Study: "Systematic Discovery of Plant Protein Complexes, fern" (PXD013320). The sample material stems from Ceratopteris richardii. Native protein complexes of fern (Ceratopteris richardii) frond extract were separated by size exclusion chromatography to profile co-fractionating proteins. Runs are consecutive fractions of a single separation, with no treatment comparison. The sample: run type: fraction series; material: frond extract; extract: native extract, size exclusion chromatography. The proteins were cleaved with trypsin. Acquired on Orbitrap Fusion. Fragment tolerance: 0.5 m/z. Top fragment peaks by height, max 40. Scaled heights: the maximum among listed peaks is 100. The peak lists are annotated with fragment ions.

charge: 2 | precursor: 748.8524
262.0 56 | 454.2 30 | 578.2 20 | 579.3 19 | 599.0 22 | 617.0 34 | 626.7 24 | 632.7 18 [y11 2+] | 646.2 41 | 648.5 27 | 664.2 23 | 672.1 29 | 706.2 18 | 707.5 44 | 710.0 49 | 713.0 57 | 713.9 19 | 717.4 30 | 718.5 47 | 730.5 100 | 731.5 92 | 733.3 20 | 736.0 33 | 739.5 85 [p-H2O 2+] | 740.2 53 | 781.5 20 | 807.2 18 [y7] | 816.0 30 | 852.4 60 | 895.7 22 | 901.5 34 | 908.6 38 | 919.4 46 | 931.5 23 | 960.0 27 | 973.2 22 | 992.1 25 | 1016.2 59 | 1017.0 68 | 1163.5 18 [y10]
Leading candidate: TMTNELEVVEGM[+15.9949]K (0.90)
Mods: oxidation on M12
Chemical formula: C61H105N15O24S2
Error: +0.3 ppm
Share of listed intensity explained: 9%
Cleavages seen: 3 of 12
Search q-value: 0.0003
Source protein: Uncharacterized protein (KP509_20G020600, A0A8T2SFS1)
Position in protein: 237-249
Taxon: Ceratopteris richardii
Neutral mass: 1495.690 Da
Residues whose order the peaks leave open: T1-M2, N4-L6, E7-K13